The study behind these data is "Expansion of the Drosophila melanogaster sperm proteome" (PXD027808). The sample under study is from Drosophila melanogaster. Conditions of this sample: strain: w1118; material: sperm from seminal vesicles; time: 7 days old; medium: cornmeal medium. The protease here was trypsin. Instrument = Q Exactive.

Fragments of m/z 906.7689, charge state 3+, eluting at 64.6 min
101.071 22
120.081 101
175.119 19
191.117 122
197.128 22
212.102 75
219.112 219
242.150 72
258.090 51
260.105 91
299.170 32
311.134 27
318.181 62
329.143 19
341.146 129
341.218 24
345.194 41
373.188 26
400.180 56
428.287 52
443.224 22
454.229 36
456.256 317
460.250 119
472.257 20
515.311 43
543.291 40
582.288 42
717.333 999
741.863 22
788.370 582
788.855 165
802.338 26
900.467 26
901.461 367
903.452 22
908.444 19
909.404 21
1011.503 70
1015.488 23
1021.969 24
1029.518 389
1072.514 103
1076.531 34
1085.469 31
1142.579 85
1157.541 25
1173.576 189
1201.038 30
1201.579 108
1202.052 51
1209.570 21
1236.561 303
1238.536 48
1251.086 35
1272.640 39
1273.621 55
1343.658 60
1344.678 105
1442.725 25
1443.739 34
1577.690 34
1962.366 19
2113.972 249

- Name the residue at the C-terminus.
  Arginine (R).

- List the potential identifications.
  AFVSSLADREC[+57.0215]PNEIQIAPC[+57.0215]PSTR - secure, 99%

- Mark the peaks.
  m/z 101.07: immonium Q
m/z 120.08: immonium F
m/z 175.12: y1
m/z 191.12: a2
m/z 212.10: internal-PN
m/z 219.11: b2
m/z 242.15: internal-IQ
m/z 258.09: internal-C[+57.0215]P
m/z 318.18: b3
m/z 341.15: internal-PNE
m/z 443.22: y4-NH3
m/z 454.23: internal-PNEI
m/z 456.26: internal-LADR
m/z 460.25: y4
m/z 582.29: internal-PNEIQ
m/z 717.33: y6
m/z 741.86: y13²⁺
m/z 788.37: y7
m/z 788.86: b14²⁺
m/z 901.46: y8
m/z 1011.50: y9-H2O
m/z 1021.97: y17²⁺
m/z 1029.52: y9
m/z 1076.53: b10
m/z 1157.54: y20²⁺
m/z 1236.56: b11
m/z 2113.97: y18